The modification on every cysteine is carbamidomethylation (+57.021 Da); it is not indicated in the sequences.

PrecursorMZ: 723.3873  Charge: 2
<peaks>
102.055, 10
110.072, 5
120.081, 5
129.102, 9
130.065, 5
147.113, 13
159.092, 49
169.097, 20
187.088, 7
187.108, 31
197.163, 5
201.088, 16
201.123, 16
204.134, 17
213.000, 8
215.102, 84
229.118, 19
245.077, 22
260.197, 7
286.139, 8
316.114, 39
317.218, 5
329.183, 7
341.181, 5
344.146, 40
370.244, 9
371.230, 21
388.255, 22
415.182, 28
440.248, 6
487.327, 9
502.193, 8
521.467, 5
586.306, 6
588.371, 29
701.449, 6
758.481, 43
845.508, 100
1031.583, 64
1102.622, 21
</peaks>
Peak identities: 845.508 y8, 215.102 b2, 1031.583 y9, 159.092 imm. W, 758.481 y7, 344.146 b3, 316.114 int. DEA, 187.108 a2, 588.371 y5, 415.182 b4, 245.077 int. DE, 388.255 y3, 1102.622 y10, 371.230 y3-NH3, 201.123 int. TV, 201.088 int. EA, 147.113 y1, 102.055 imm. E, 370.244 y3-H2O, 487.327 y4, 129.102 y1-H2O, 502.193 int. DEAW, 329.183 int. TVQ, 260.197 y2, 701.449 y6
Matches: {"VDEAWSGITVQLK": "confident, 99%"}
PTMs: none | Elemental formula: C65H104N16O21 | Theoretical neutral mass: 1444.7562 Da | Precursor error: +2.7 ppm | Backbone bonds with an ion: 11 of 12 | Observed mass: 1444.760 Da | Order not shown by the fragments: V1-D2

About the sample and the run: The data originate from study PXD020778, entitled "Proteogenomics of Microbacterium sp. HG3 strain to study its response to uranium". The material is from Microbacterium sp. Experimental condition: strain: HG3. The proteins were cleaved with trypsin. Instrument | Q Exactive HF.